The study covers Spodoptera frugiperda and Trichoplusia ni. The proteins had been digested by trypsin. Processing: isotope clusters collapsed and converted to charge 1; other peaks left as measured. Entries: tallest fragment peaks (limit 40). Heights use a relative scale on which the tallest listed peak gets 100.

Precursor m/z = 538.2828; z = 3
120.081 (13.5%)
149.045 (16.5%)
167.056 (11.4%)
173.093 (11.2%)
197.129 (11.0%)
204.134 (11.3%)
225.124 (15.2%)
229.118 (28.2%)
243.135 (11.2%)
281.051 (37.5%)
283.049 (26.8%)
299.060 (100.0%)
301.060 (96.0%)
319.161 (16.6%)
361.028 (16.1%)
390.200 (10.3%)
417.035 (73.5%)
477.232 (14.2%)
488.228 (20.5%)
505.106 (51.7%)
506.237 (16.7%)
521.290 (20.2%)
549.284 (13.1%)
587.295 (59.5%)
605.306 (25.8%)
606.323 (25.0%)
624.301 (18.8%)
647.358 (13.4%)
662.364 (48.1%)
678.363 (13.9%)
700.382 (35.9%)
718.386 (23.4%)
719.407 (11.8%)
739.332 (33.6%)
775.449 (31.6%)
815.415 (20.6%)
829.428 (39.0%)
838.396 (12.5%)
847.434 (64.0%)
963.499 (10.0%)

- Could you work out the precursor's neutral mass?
  In daltons, 1611.827, from (m/z − 1.00728) × 3.

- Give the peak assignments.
  204.134 -> y(2) +GK, 319.161 -> y(3) +N(deam), 390.200 -> y(4) +A, 477.232 -> y(5) +S, 624.301 -> y(6) +F, 739.332 -> y(7) +D, 838.396 -> y(8) +V, 549.284 -> b(6), 662.364 -> b(7) +L, 775.449 -> b(8) +L, 120.081 -> imm. F

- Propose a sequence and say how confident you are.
  GHPGTVLLVDFSAN(deam)GK
Est. probability: 0.98
Lower-ranked matches: nothing close